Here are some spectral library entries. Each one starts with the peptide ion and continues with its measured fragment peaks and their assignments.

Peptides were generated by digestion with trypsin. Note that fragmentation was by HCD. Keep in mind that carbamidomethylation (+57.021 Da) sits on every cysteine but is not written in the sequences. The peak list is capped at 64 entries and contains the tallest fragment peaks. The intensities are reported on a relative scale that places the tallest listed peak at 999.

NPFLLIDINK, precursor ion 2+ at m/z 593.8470
125.620;140
129.103;999 <y1-H2O+>
130.086;265 <y1-NH3+>
136.076;775
147.113;454 <y1+>
147.226;157
165.102;142
175.119;163
184.107;167 <a2+>
199.181;446 <int LL-CO>
201.125;203
212.104;396 <b2+>
217.133;475 <int PF-CO>
226.118;271
227.177;309 <int LL>
233.166;220
237.134;187
245.130;329 <int PF>
255.112;178
261.158;853 <y2+>
283.111;205
295.178;164
341.159;199 <b3-H2O+>
342.147;354 <b3-NH3+>
342.204;285 <int LID>
355.072;151
359.172;337 <b3+>
374.241;454 <y3+>
481.280;273
489.268;539 <y4+>
492.280;163
576.821;232
589.353;530
602.355;661 <y5+>
617.375;262
635.395;339
676.379;597
715.432;869 <y6+>
717.425;302
748.474;161
789.470;217
828.521;690 <y7+>
864.496;159
961.540;304
975.591;271 <y8+>
Conf.: 99%

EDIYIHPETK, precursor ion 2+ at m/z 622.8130
130.086;62 <y1-NH3+>
136.076;358 <immonium Y>
147.112;77 <y1+>
181.061;34
181.109;81
199.072;58
201.123;40
209.104;310
217.082;66 <a2+>
227.067;97 <b2-H2O+>
230.150;37 <y2-H2O+>
235.119;59
245.077;314 <b2+>
248.114;43
248.161;204 <y2+>
251.151;38
258.108;38
266.126;151
277.155;48
280.141;35
312.156;61
328.151;54 <int PET>
337.161;121
337.206;236
338.204;36
340.151;37 <b3-H2O+>
346.151;61
358.162;129 <b3+>
365.196;374
367.172;61
377.204;45 <y3+>
394.183;61
395.169;283
408.238;160
414.211;112
436.231;352
444.235;46 <y7++>
449.217;71
465.264;77
466.207;57
474.257;544 <y4+>
485.234;58
493.253;371
494.247;106
495.232;68
503.215;45 <b4-H2O+>
506.232;33
520.253;45
521.229;61 <b4+>
523.226;311
551.258;195
576.292;54
577.276;110
593.304;163 <y5-H2O+>
594.178;38
594.301;999
604.286;329
611.317;183 <y5+>
614.308;33
724.407;133 <y6+>
725.399;39
753.357;34 <b6-H2O+>
887.465;255 <y7+>
1000.549;36 <y8+>
Conf.: 99%

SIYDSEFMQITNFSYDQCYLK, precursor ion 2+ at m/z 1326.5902
201.124;209 <b2+>
217.331;87
248.161;262
260.105;138 <int MQ>
279.098;114 <int YD>
348.117;77 <int YDS-H2O>
364.149;105 <int SEF>
366.132;102 <int YDS>
399.190;83
423.259;117 <y3+>
477.167;93
495.179;119
548.233;122 <b5-H2O+>
583.293;298 <y4+>
640.295;111
659.271;135
677.278;143 <b6-H2O+>
694.331;87 <y5-NH3+>
695.295;109 <b6+>
711.363;391 <y5+>
824.347;216 <b7-H2O+>
826.380;350 <y6+>
842.361;263 <b7+>
955.376;112 <b8-H2O+>
989.437;250 <y7+>
1076.471;524 <y8+>
1214.536;96 <b10+>
1223.543;412 <y9+>
1320.561;112 <y10-NH3+>
1337.583;330 <y10+>
1421.594;151 <y11-NH3+>
1438.634;999 <y11+>
1440.614;174
1551.700;453 <y12+>
1662.756;279 <y13-NH3+>
1663.731;196 <b14+>
1679.784;334 <y13+>
1793.777;151 <y14-NH3+>
1810.797;327 <y14+>
1900.893;94
1957.885;178 <y15+>
1958.853;278
2014.014;120
2406.148;176
2407.100;185
Conf.: 99%

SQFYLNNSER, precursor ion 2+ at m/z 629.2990
136.076;844 <immonium Y>
146.060;111
147.113;159
171.113;81
173.129;88
175.121;127 <y1+>
181.062;74
185.092;63
191.082;72
199.109;85
199.182;50
201.123;100
215.139;180
216.098;264 <b2+>
231.097;51
233.092;268
234.145;172
237.124;51
243.135;82
250.119;999
250.152;50
251.126;248
261.089;74
265.119;59
272.172;81
274.092;52
278.114;254
314.135;52
347.231;95
362.141;48
363.168;79 <b3+>
379.163;69
425.216;53
448.279;189
489.250;59
490.740;144
547.351;59
619.280;131 <y5+>
620.299;55 <prec-H2O++>
636.311;110
648.393;90
649.406;118
669.286;159
732.371;127 <y6+>
777.434;67
778.440;104
782.364;203
799.378;49
800.381;103
878.481;152
879.489;287
883.413;194
893.411;55
895.435;161 <y7+>
901.432;59
962.515;69
979.536;197
980.528;572
981.512;193
998.461;48
1015.472;169
1042.494;197 <y8+>
1144.519;72
1153.581;142
Conf.: 99%